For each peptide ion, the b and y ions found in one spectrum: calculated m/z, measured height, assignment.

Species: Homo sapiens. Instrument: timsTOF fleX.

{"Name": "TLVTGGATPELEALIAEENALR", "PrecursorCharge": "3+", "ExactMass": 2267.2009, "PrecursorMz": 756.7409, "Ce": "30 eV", "x": [1027.542, 458.248, 359.240, 802.405, 898.973, 915.489, 731.368, 1040.562, 798.436, 1240.642, 701.383, 600.335, 1028.573], "rel_int": [100, 60, 51, 50, 48, 48, 46, 43, 38, 37, 35, 29, 8], "label": ["y20++", "y8++", "y3", "y7", "y17++", "y8", "y6", "b11", "b9", "b13", "b8", "b7", "y9"]}

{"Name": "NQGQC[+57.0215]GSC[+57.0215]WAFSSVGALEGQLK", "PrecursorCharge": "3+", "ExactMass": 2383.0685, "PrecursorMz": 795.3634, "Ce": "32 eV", "x": [815.462, 243.109, 588.219, 758.441, 914.531, 1078.383, 732.273, 445.277, 574.320, 1149.420, 428.189, 544.801, 892.304, 1071.491, 618.335, 1088.595, 457.769, 1001.563, 1235.663, 687.404, 1306.700, 1296.488], "rel_int": [100, 64, 59, 47, 41, 40, 37, 36, 35, 33, 32, 31, 31, 30, 30, 29, 24, 18, 17, 17, 16, 13], "label": ["y8", "b2", "b5", "y7", "y9", "b9", "b7", "y4", "y5", "b10", "b4", "y11++", "b8", "y20++", "y12++", "y11", "y9++", "y10", "y12", "y6", "y13", "b11"]}

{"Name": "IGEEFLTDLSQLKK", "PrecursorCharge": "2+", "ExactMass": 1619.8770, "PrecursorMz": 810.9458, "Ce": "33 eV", "x": [932.541, 689.350, 716.466, 1192.694, 576.266, 429.198, 1045.625, 603.382, 1018.509, 905.425, 1321.736, 300.155], "rel_int": [100, 97, 70, 62, 53, 47, 47, 43, 39, 31, 29, 23], "label": ["y8", "b6", "y6", "y10", "b5", "b4", "y9", "y5", "b9", "b8", "y11", "b3"]}

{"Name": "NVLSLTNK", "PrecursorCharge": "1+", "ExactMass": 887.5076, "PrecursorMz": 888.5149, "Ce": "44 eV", "x": [362.203, 628.366, 675.404, 327.203, 475.287, 414.235, 527.319, 774.472, 742.409, 562.320], "rel_int": [100, 100, 85, 80, 64, 58, 55, 51, 41, 31], "label": ["y3", "b6", "y6", "b3", "y4", "b4", "b5", "y7", "b7", "y5"]}

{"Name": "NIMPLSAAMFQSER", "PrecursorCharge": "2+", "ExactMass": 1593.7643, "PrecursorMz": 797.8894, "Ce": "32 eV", "x": [798.418, 1026.467, 359.175, 519.252, 666.321, 569.312, 868.398, 939.435, 727.381, 1139.551, 656.344, 1236.604, 797.361, 456.228, 929.458, 228.134, 1367.645, 1076.527, 391.194], "rel_int": [100, 62, 56, 53, 49, 47, 47, 42, 39, 34, 32, 30, 29, 27, 21, 21, 19, 7, 6], "label": ["b8", "y9", "b3", "y4", "y5", "b5", "y7", "y8", "b7", "y10", "b6", "y11", "y6", "b4", "b9", "b2", "y12", "b10", "y3"]}